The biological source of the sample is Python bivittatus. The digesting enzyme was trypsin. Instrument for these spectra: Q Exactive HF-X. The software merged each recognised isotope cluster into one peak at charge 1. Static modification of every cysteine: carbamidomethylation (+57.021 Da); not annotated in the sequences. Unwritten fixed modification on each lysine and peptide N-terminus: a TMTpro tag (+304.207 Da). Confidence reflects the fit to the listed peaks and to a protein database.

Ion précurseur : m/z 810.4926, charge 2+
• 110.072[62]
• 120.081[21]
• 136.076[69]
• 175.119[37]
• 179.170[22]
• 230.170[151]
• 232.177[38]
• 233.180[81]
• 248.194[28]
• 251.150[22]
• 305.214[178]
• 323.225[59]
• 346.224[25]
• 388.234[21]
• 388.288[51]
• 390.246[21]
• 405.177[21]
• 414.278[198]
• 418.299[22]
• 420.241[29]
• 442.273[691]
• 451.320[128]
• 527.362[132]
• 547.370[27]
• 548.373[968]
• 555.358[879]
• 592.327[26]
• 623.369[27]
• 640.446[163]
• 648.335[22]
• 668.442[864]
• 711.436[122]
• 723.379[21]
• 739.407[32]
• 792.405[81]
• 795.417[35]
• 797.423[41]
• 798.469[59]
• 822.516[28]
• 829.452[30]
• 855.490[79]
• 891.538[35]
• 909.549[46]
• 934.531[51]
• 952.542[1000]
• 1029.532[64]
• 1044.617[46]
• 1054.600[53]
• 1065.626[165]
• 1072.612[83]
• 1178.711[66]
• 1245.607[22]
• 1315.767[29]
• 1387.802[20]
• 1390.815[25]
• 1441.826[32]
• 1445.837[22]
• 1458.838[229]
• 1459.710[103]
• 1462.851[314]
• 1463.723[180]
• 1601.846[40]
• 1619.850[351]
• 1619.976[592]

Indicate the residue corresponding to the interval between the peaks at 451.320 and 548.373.
The spacing of 97.053 matches proline (P), whose residue mass is 97.053.

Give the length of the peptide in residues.
Its length is 9 residues.

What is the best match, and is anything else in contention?
HLLPGSYPK - high

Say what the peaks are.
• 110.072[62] immonium H
• 120.081[21] ?
• 136.076[69] immonium Y
• 175.119[37] ?
• 179.170[22] ?
• 230.170[151] ?
• 232.177[38] ?
• 233.180[81] ?
• 248.194[28] ?
• 251.150[22] ?
• 305.214[178] tag ion
• 323.225[59] ?
• 346.224[25] ?
• 388.234[21] ?
• 388.288[51] ?
• 390.246[21] ?
• 405.177[21] int PGSY
• 414.278[198] a1
• 418.299[22] ?
• 420.241[29] ?
• 442.273[691] b1
• 451.320[128] y1
• 527.362[132] a2
• 547.370[27] ?
• 548.373[968] y2
• 555.358[879] b2
• 592.327[26] ?
• 623.369[27] ?
• 640.446[163] a3
• 648.335[22] ?
• 668.442[864] b3
• 711.436[122] y3
• 723.379[21] ?
• 739.407[32] ?
• 792.405[81] ?
• 795.417[35] ?
• 797.423[41] ?
• 798.469[59] y4
• 822.516[28] b5
• 829.452[30] ?
• 855.490[79] y5
• 891.538[35] b6-H2O
• 909.549[46] b6
• 934.531[51] y6-H2O
• 952.542[1000] y6
• 1029.532[64] ?
• 1044.617[46] a7
• 1054.600[53] b7-H2O
• 1065.626[165] y7
• 1072.612[83] b7
• 1178.711[66] y8
• 1245.607[22] ?
• 1315.767[29] ?
• 1387.802[20] ?
• 1390.815[25] ?
• 1441.826[32] ?
• 1445.837[22] ?
• 1458.838[229] ?
• 1459.710[103] ?
• 1462.851[314] ?
• 1463.723[180] ?
• 1601.846[40] ?
• 1619.850[351] ?
• 1619.976[592] precursor

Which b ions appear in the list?
b1, b2, b3, b5, b6 and b7.

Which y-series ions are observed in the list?
y1, y2, y3, y4, y5, y6, y7 and y8.

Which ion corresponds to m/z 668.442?
That peak, m/z 668.442, is b3: the first 3 residues (HLL), charge 1+.